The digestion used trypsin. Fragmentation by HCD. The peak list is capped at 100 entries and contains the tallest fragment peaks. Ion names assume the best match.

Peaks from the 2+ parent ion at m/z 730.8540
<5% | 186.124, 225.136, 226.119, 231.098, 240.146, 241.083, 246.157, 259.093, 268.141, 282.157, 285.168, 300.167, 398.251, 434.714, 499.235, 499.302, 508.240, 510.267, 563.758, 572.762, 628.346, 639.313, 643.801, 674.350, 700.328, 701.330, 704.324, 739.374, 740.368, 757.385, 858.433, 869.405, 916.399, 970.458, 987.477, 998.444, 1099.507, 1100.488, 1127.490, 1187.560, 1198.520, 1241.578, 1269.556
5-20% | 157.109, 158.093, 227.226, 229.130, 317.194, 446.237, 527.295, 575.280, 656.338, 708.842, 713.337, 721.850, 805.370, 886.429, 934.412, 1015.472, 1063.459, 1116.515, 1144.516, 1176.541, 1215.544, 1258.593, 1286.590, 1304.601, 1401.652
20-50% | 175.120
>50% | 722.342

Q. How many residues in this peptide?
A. Residues: 12.

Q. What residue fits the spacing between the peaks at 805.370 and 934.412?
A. The distance between the peaks is 129.042, which fits the residue mass of glutamate (E), 129.043.

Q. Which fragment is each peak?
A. 175.120 y1+; 246.157 y2+; 317.194 y3+; 446.237 y4+; 575.280 y5+; 704.324 y6+; 805.370 y7+; 934.412 y8+; 1063.459 y9+; 1176.541 y10+; 1304.601 y11+; 285.168 b2+; 398.251 b3+; 527.295 b4+; 656.338 b5+; 757.385 b6+; 886.429 b7+; 1015.472 b8+; 508.240 b8++; 1144.516 b9+; 572.762 b9++; 1215.544 b10+; 1286.590 b11+; 643.801 b11++; 157.109 y1-H2O+; 158.093 y1-NH3+; 229.130 y2-NH3+; 300.167 y3-NH3+; 916.399 y8-H2O+; 268.141 b2-NH3+; 510.267 b4-NH3+; 639.313 b5-NH3+; 739.374 b6-H2O+; 869.405 b7-NH3+; 434.714 b7-H2O++; 998.444 b8-NH3+; 499.235 b8-H2O++; 1127.490 b9-NH3+; 563.758 b9-H2O++; 1198.520 b10-NH3+; 1269.556 b11-NH3+; 499.302 a4+; 628.346 a5+; 858.433 a7+; 987.477 a8+; 1116.515 a9+; 1187.560 a10+; 1258.593 a11+; 721.850 prec-H2O++; 722.342 prec-NH3++; 231.098 int(ET); 241.083 int(EE-H2O); 259.093 int(EE)

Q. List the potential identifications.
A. RQLEETEEEAAR
Posterior probability: 99%

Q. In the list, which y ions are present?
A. y1, y2, y3, y4, y5, y6, y7, y8, y9, y10 and y11.

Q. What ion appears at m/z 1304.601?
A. mz=1304.601; ion=y11+; description=the last 11 residues (QLEETEEEAAR), charge 1+

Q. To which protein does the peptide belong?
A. Myosin-9a isoform X1 (myh9a, A0A8M2BD16), residues 1881 to 1892.

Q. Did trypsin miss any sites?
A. Total missed: 1 (after R1).